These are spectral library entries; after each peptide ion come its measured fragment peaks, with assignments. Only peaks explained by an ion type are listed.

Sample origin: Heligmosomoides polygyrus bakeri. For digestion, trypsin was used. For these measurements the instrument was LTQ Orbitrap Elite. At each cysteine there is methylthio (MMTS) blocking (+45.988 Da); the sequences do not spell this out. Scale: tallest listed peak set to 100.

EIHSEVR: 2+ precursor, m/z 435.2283
	102.054 : 2 a1+
	110.070 : 21 Imm-H
	158.091 : 1 y1-NH3+
	175.118 : 6 y1+
	215.139 : 27 a2+
	243.133 : 2 b2+
	257.161 : 1 y2-NH3+
	274.187 : 17 y2+
	305.158 : 17 y5-H2O++
	314.163 : 100 y5++
	362.181 : 10 b3-H2O+
	370.706 : 11 y6++
	380.193 : 9 b3+
	403.230 : 7 y3+
	426.222 : 65 prec-H2O++
	449.215 : 2 b4-H2O+
	472.252 : 2 y4-H2O+
	490.262 : 49 y4+
	578.258 : 3 b5-H2O+
	596.266 : 1 b5+
	627.321 : 37 y5+
P(correct): 99%

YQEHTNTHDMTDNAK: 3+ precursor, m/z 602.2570
	110.070 : 24 Imm-H
	130.085 : 11 y1-NH3+
	136.075 : 100 Imm-Y
	218.149 : 11 y2+
	239.113 : 6 internal-HT
	264.134 : 5 a2+
	267.109 : 13 internal-EH
	275.103 : 14 b2-NH3+
	292.129 : 45 b2+
	332.193 : 20 y3+
	421.172 : 9 b3+
	447.218 : 6 y4+
	466.201 : 19 y8++
	505.217 : 8 y13+++
	506.217 : 9 b8++
	516.726 : 6 y9++
	554.723 : 6 b9-H2O++
	563.734 : 32 b9++
	573.746 : 7 y10++
	596.255 : 48 prec-H2O+++
	615.261 : 8 y11-H2O++
	624.271 : 27 y11++
	629.253 : 6 b10++
	679.309 : 20 y6+
	683.792 : 17 y12-H2O++
	692.800 : 50 y12++
	728.285 : 6 b12-H2O++
	737.290 : 26 b12++
	748.315 : 45 y13-H2O++
	757.321 : 81 y13++
	785.302 : 7 b13-H2O++
	794.331 : 52 y7+
	812.838 : 28 y14-NH3++
	821.344 : 16 y14++
	829.830 : 13 b14++
	856.359 : 6 b7-H2O+
	874.370 : 10 b7+
	931.396 : 8 y8+
	1146.487 : 6 y10+
	1247.534 : 6 y11+
P(correct): 99%